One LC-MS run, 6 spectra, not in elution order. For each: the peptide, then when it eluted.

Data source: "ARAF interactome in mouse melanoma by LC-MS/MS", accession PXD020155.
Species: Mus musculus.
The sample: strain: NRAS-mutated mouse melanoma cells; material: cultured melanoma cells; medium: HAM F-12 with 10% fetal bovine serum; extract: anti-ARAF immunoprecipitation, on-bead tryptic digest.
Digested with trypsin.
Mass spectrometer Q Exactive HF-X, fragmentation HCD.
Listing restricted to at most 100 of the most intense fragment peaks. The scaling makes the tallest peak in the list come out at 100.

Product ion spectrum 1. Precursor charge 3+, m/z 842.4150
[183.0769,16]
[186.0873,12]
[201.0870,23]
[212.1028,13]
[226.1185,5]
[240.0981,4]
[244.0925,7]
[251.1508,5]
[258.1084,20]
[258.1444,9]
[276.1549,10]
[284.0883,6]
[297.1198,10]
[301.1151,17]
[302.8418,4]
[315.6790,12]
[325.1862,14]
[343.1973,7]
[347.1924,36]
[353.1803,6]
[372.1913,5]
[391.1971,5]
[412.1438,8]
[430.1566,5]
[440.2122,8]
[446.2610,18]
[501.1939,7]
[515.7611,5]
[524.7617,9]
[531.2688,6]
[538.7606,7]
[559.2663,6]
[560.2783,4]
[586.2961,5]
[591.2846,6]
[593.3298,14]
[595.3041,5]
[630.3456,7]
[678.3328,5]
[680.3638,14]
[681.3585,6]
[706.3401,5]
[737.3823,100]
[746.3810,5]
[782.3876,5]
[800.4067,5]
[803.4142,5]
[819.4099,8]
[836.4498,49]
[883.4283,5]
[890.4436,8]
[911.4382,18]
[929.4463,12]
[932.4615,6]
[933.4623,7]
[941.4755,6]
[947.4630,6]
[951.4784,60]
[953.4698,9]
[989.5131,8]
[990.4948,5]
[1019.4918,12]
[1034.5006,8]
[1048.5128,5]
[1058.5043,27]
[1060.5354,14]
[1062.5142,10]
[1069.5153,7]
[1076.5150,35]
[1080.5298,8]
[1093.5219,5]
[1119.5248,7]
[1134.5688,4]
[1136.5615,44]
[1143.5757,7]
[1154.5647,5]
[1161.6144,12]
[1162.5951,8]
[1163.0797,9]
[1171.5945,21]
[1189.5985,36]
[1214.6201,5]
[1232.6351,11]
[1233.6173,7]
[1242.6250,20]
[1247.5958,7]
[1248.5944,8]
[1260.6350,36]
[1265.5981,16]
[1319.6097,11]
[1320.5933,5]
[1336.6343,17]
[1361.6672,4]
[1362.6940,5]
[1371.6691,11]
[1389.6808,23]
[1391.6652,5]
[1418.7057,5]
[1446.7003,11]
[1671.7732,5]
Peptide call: EAGLSWREFLAEGQDVGSFVAEK
Certainty: 0.99
Runners-up: none
Peak identities: 183.0769 is b2-18, 186.0873 is int(GQ), 201.0870 is b2, 240.0981 is b3-18, 244.0925 is int(QD), 258.1084 is b3, 258.1444 is y2-18, 276.1549 is y2, 301.1151 is int(GQD), 347.1924 is y3, 353.1803 is b4-18, 391.1971 is int(VGSF), 430.1566 is int(EGQD), 440.2122 is b5-18, 446.2610 is y4, 531.2688 is y10-18(2+), 538.7606 is b9(2+), 559.2663 is int(SWRE), 586.2961 is b10-18(2+), 593.3298 is y5, 595.3041 is b10(2+), 680.3638 is y6, 737.3823 is y7, 782.3876 is b7-18, 800.4067 is b7, 836.4498 is y8, 911.4382 is b8-18, 929.4463 is b8, 932.4615 is y17-18(2+), 933.4623 is y9-18, 941.4755 is y17(2+), 951.4784 is y9, 1034.5006 is y18(2+), 1058.5043 is b9-18, 1062.5142 is y10-17, 1069.5153 is y19-17(2+), 1076.5150 is b9, 1119.5248 is y11-17, 1134.5688 is y20(2+), 1136.5615 is y11, 1154.5647 is y21-17(2+), 1163.0797 is y21(2+), 1171.5945 is b10-18, 1189.5985 is b10, 1232.6351 is a11, 1242.6250 is b11-18, 1247.5958 is y12-18, 1248.5944 is y12-18 M+1, 1260.6350 is b11, 1265.5981 is y12, 1319.6097 is y13-17, 1336.6343 is y13, 1371.6691 is b12-18, 1389.6808 is b12, 1418.7057 is a13, 1446.7003 is b13, 1671.7732 is b15-18
RT (min): 88.0

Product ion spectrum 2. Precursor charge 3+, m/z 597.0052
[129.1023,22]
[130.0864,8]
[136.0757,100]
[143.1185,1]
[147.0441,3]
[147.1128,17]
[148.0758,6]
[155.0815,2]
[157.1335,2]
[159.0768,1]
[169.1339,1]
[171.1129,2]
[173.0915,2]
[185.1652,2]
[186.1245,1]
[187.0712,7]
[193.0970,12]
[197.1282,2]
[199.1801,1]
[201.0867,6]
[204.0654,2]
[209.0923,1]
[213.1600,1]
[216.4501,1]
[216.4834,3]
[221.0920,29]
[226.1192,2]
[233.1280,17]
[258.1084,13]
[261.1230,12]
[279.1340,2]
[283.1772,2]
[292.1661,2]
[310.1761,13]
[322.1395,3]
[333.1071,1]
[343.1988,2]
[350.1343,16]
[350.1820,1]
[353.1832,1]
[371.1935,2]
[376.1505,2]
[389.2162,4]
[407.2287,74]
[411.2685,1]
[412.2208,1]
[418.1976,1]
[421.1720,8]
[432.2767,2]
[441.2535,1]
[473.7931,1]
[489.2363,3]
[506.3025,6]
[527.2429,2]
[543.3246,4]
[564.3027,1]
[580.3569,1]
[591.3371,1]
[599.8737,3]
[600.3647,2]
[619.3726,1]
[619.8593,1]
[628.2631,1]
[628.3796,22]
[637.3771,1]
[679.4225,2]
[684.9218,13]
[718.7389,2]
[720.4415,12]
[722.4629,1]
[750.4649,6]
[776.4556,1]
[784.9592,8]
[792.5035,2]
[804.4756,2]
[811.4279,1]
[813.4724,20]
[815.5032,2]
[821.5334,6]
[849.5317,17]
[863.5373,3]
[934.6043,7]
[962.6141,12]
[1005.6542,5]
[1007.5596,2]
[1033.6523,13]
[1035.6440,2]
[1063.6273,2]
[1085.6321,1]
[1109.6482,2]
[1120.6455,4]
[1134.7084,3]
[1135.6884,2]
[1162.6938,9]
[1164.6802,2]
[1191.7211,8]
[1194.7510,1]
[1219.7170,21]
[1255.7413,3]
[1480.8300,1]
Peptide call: YGEALGLNRPVLVPYK
Certainty: 0.99
Runners-up: none
Peak identities: 129.1023 is y1-18, 130.0864 is y1-17, 136.0757 is Imm-Y, 143.1185 is int(LG-28), 147.1128 is y1, 159.0768 is int(GE-28), 169.1339 is int(PV-28), 171.1129 is int(LG), 173.0915 is int(EA-28), 185.1652 is int(VL-28), 187.0712 is int(GE), 193.0970 is a2, 197.1282 is int(PV), 201.0867 is int(EA), 213.1600 is int(VL), 221.0920 is b2, 233.1280 is int(PY-28), 258.1084 is int(GEA), 261.1230 is int(PY), 292.1661 is y2-18, 310.1761 is y2, 322.1395 is a3, 350.1343 is b3, 371.1935 is int(GEAL), 389.2162 is y3-18, 407.2287 is y3, 421.1720 is b4, 441.2535 is int(GLNR), 506.3025 is y4, 543.3246 is y9(2+), 599.8737 is y10(2+), 628.3796 is y11(2+), 684.9218 is y12(2+), 720.4415 is y13(2+), 776.4556 is y14-17(2+), 784.9592 is y14(2+), 813.4724 is y15(2+), 815.5032 is y7, 1255.7413 is y11
RT (min): 63.8

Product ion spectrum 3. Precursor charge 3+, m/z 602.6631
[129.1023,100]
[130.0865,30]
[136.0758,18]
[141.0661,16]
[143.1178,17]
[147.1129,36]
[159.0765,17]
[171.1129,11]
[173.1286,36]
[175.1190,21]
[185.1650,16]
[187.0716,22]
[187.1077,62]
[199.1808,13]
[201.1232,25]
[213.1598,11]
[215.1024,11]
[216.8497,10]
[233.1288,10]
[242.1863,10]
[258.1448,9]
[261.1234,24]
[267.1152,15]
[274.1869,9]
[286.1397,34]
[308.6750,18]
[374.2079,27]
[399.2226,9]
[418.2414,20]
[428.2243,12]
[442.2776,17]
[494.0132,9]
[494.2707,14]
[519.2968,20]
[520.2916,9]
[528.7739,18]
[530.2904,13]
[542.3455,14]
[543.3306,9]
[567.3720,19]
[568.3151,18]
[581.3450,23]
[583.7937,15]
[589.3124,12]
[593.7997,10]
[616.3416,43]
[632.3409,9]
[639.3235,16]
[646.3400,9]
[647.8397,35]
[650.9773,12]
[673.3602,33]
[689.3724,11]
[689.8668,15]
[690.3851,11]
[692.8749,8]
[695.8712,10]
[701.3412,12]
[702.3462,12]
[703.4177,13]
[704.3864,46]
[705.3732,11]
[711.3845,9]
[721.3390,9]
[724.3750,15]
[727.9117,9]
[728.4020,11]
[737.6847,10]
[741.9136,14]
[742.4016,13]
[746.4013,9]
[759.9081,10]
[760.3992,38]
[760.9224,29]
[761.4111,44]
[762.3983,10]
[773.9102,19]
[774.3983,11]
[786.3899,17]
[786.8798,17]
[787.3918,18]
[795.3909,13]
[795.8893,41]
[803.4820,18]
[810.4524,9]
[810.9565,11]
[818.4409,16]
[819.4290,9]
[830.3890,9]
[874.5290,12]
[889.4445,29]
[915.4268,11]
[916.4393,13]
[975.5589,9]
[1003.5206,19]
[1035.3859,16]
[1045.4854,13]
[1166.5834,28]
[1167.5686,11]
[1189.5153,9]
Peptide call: ADVILKYNADEARSLK
Certainty: 0.99
Runners-up: none
Peak identities: 129.1023 is y1-18, 130.0865 is y1-17, 136.0758 is Imm-Y, 147.1129 is y1, 159.0765 is a2, 187.0716 is b2, 242.1863 is y2-18, 258.1448 is a3, 286.1397 is b3, 399.2226 is b4, 519.2968 is int(LKYN), 583.7937 is y10(2+), 639.3235 is y11-17(2+), 647.8397 is y11(2+), 695.8712 is y12-17(2+), 703.4177 is y6, 704.3864 is y12(2+), 760.9224 is y13(2+), 773.9102 is b14(2+), 803.4820 is b7, 810.4524 is y14(2+), 810.9565 is y14(2+) M+1, 818.4409 is y7, 1003.5206 is y9, 1166.5834 is y10
RT (min): 44.2

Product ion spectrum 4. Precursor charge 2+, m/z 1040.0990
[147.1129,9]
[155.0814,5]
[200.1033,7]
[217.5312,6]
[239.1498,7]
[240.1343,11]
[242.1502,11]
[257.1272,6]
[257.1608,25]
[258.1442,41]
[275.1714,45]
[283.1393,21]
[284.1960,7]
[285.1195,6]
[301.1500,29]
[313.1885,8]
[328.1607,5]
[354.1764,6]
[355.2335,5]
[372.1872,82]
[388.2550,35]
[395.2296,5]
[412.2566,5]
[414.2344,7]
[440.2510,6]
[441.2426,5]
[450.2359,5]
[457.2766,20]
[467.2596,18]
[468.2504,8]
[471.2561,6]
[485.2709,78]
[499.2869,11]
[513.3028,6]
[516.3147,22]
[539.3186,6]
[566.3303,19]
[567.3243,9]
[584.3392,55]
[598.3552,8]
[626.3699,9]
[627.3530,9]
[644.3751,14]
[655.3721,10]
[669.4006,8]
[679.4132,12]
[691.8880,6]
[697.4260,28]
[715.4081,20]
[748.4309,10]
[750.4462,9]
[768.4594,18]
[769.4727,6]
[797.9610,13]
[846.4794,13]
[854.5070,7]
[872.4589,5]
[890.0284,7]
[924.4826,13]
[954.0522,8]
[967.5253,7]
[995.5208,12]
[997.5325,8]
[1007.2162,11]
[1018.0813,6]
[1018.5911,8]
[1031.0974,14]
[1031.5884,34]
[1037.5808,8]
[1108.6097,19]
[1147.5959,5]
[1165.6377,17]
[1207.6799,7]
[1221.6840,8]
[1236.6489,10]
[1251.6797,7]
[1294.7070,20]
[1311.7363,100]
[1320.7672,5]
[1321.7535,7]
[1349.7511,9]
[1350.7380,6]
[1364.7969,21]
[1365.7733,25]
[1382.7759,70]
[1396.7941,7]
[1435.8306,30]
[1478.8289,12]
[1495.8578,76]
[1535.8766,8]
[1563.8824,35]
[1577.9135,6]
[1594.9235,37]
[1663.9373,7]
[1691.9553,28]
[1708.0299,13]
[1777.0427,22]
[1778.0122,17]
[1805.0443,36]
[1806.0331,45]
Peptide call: ATQALVLAPTRELAQQIQK
Certainty: 0.99
Runners-up: none
Peak identities: 147.1129 is y1, 155.0814 is b2-18, 200.1033 is int(QA), 242.1502 is int(QI), 257.1608 is y2-18, 258.1442 is y2-17, 275.1714 is y2, 283.1393 is b3-18, 284.1960 is int(ALV), 301.1500 is b3, 313.1885 is int(QAL), 328.1607 is int(AQQ), 354.1764 is b4-18, 372.1872 is b4, 388.2550 is y3, 412.2566 is int(QALV), 414.2344 is int(TQAL), 441.2426 is int(LAQQ), 457.2766 is a5, 467.2596 is b5-18, 468.2504 is b5-17, 485.2709 is b5, 499.2869 is y4-17, 516.3147 is y4, 566.3303 is b6-18, 584.3392 is b6, 627.3530 is y5-17, 644.3751 is y5, 679.4132 is b7-18, 691.8880 is y12(2+), 697.4260 is b7, 715.4081 is y6, 748.4309 is y13(2+), 750.4462 is b8-18, 768.4594 is b8, 797.9610 is y14(2+), 846.4794 is b16(2+), 854.5070 is y15(2+), 890.0284 is y16(2+), 954.0522 is y17(2+), 1031.0974 is parent-18(2+), 1031.5884 is parent-17(2+), 1294.7070 is y11-17, 1311.7363 is y11, 1364.7969 is b13, 1382.7759 is y12, 1435.8306 is b14, 1478.8289 is y13-17, 1495.8578 is y13, 1563.8824 is b15, 1577.9135 is y14-17, 1594.9235 is y14, 1663.9373 is a16, 1691.9553 is b16, 1708.0299 is y15, 1777.0427 is a17, 1805.0443 is b17, 1806.0331 is b17 M+1
RT (min): 62.4

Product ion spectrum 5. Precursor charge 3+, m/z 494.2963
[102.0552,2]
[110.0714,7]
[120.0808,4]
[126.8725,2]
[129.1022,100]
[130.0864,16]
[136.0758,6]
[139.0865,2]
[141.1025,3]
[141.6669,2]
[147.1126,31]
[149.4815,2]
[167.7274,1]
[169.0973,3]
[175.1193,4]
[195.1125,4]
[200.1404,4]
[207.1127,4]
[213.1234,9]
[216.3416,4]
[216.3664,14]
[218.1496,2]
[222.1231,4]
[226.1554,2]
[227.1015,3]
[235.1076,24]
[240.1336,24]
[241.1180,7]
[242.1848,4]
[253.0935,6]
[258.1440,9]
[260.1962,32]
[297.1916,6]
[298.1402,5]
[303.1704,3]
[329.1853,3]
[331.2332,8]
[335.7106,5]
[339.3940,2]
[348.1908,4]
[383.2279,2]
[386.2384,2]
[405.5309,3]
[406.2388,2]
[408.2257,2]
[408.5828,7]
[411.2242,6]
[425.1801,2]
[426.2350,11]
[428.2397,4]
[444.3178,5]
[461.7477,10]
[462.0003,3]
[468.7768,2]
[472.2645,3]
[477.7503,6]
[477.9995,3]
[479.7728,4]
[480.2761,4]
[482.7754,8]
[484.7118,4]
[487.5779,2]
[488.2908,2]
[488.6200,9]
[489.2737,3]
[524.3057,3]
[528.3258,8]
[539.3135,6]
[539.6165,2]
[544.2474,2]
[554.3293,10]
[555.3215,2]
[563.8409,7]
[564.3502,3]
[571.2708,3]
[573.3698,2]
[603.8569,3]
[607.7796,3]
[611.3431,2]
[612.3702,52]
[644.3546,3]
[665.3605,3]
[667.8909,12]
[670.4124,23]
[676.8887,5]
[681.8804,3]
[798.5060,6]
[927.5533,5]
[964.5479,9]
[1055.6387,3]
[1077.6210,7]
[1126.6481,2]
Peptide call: KEPAKEKPEALLK
Certainty: 0.99
Runners-up: none
Peak identities: 102.0552 is Imm-E, 129.1022 is y1-18, 130.0864 is y1-17, 147.1126 is y1, 169.0973 is b3-18(2+), 200.1404 is int(AK), 226.1554 is int(KP), 227.1015 is int(EP), 240.1336 is b2-18, 241.1180 is b2-17, 242.1848 is y2-18, 258.1440 is b2, 260.1962 is y2, 297.1916 is int(PAK), 298.1402 is int(EPA), 335.7106 is y6(2+), 386.2384 is int(KEK), 406.2388 is b7(2+), 408.2257 is b4-18, 408.5828 is y11(3+), 411.2242 is int(PEAL), 426.2350 is b4, 444.3178 is y4, 488.2908 is parent-18(3+), 488.6200 is parent-17(3+), 524.3057 is int(PEALL), 528.3258 is y9(2+), 554.3293 is b5, 563.8409 is y10(2+), 603.8569 is y11-17(2+), 611.3431 is b11(2+), 612.3702 is y11(2+), 665.3605 is b6-18, 667.8909 is b12(2+), 670.4124 is y6, 676.8887 is y12(2+), 798.5060 is y7, 927.5533 is y8, 1055.6387 is y9
RT (min): 22.4

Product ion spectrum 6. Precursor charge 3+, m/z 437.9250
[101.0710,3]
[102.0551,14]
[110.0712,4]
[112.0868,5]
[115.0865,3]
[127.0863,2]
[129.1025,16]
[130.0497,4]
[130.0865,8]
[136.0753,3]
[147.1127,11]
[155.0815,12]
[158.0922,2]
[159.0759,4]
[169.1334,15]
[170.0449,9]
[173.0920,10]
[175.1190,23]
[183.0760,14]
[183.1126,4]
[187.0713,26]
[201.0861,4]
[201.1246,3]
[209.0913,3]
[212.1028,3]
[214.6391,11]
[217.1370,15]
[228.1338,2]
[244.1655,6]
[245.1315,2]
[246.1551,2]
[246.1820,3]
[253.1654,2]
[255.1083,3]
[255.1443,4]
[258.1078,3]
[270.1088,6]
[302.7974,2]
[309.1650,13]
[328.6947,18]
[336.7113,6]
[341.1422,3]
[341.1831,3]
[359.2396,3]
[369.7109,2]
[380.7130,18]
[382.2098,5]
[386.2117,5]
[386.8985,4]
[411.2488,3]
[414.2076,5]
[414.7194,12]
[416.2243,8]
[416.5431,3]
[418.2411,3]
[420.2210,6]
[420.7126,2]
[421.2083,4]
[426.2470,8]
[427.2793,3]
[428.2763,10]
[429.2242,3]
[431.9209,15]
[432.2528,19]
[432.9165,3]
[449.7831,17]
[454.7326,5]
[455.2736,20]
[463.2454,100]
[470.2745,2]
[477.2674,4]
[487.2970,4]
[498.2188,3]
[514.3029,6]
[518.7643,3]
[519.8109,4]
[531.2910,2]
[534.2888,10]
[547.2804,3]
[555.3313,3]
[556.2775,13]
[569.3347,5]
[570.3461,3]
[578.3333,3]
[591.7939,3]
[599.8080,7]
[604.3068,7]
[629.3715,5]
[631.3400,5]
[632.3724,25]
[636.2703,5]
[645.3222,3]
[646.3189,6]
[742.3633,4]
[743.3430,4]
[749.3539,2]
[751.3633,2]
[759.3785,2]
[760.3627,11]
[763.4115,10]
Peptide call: QRELRAAQLAR
Certainty: 0.99
Runners-up: none
Peak identities: 101.0710 is a1, 102.0551 is Imm-E, 112.0868 is Imm-R-17, 158.0922 is y1-17, 175.1190 is y1, 246.1551 is y2, 255.1443 is b4-18(2+), 359.2396 is y3, 386.2117 is a3, 414.2076 is b3, 431.9209 is parent-18(3+), 432.2528 is parent-17(3+), 449.7831 is y8(2+), 470.2745 is y4-17, 477.2674 is b8(2+), 487.2970 is y4, 514.3029 is y9(2+), 629.3715 is y6
RT (min): 23.2